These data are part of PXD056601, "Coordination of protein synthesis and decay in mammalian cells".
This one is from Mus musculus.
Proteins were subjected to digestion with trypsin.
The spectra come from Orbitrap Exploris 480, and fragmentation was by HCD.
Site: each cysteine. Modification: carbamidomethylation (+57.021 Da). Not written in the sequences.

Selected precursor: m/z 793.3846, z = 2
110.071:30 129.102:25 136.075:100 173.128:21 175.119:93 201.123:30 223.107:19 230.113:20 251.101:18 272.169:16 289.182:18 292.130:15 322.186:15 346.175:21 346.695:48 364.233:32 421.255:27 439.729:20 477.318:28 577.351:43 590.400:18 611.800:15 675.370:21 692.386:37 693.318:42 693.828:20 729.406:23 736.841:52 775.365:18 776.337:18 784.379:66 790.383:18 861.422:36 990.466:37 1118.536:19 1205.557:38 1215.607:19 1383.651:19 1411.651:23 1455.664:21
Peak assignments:
175.119: y_1
322.186: y_2
421.255: y_3
577.351: y_4
692.386: y_5
439.729: y_7 2+
611.800: y_10 2+
693.318: y_11 2+
736.841: y_12 2+
201.123: b_2
1411.651: b_12
675.370: y_5-NH3
790.383: y_6-NH3
861.422: y_7-NH3
990.466: y_8-NH3
1118.536: y_9-NH3
1205.557: y_10-NH3
1455.664: y_12-NH3
346.175: b_3-H2O
173.128: a_2
1383.651: a_12
784.379: prec-H2O 2+
223.107: int(SY-CO)
251.101: int(SY)
136.075: imm. Y
Possible sequences: {"ISYSQEADDRVFR": 0.99}
Modifications: none; Molecular formula: C68H104N20O24; Calculated monoisotopic mass: 1584.7532 Da; Mass error: +0.9 ppm; Intensity explained: 71%; Cleavages seen: 9 of 12; Protein match: Alkyldihydroxyacetonephosphate synthase, peroxisomal (Agps, Q8C0I1); Protein positions: 160-172; Organism: Mus musculus; Measured neutral mass: 1584.755 Da; Residues whose order the peaks leave open: S4-E6, A7-D8